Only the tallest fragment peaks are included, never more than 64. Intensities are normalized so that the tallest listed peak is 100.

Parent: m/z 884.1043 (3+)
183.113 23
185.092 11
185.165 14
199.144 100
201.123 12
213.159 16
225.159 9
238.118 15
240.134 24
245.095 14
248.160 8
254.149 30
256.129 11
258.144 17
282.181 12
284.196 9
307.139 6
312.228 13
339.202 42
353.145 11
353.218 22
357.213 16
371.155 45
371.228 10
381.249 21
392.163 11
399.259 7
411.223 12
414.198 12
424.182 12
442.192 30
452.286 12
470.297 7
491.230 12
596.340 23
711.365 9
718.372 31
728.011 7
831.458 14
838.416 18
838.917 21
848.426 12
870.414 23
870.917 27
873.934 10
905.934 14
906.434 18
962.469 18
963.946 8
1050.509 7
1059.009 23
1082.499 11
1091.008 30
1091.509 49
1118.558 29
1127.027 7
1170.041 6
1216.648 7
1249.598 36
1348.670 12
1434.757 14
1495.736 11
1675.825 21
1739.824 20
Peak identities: y2 = 248.160, y3 = 411.223, y4 = 596.340, y5 = 711.365, y6 = 848.426, y7 = 962.469, y9 = 1118.558, y10 = 1249.598, y11 = 1348.670, y12 = 1495.736, y14 = 1739.824, y14(2+) = 870.414, y15(2+) = 905.934, y19(2+) = 1091.008, y21(2+) = 1170.041, b2 = 199.144, b3 = 312.228, b4 = 399.259, b5 = 470.297, y14-64 = 1675.825, y14-64(2+) = 838.416, y15-64(2+) = 873.934, y19-64(2+) = 1059.009, y19-17(2+) = 1082.499, b4-18 = 381.249, b5-18 = 452.286, SAP-18 internal = 238.118, SAP internal = 256.129, PSAD internal = 371.155, VISA internal = 371.228, PM[+15.9949]F internal = 392.163, PSADA internal = 442.192, PM[+15.9949]FV internal = 491.230, y14-64(2+) iso1 = 838.917, y14(2+) iso1 = 870.917, y15(2+) iso1 = 906.434, y19(2+) iso1 = 1091.509
Possible identities:
1. VVISAPSADAPM[+15.9949]FVMGVNHDK[+57.0215]YTK (confidence 85%)
2. anything else (confidence 15%)
Modified residues: oxidation on M12 and carbamidomethylation on K21; Formula: C117H184N30O36S2; Precursor mass error: -0.8 ppm; Share of listed intensity explained: 65%; Cleavages seen: 16 of 23; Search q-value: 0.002; Protein: Glyceraldehyde-3-phosphate dehydrogenase (Cthe_0137, A3DBP9); Taxon: Acetivibrio thermocellus; Observed mass: 2649.291 Da

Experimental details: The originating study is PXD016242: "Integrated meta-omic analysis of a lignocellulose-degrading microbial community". Experimental condition: organism: SEM1b microbial consortium (Ruminiclostridium thermocellum, Coprothermobacter proteolyticus, Methanothermobacter thermautotrophicus and others); material: cells from culture; medium: spruce cellulose medium; time: 13 h. Digestion: trypsin. Peptides were fragmented with HCD and the spectra were recorded on Q Exactive.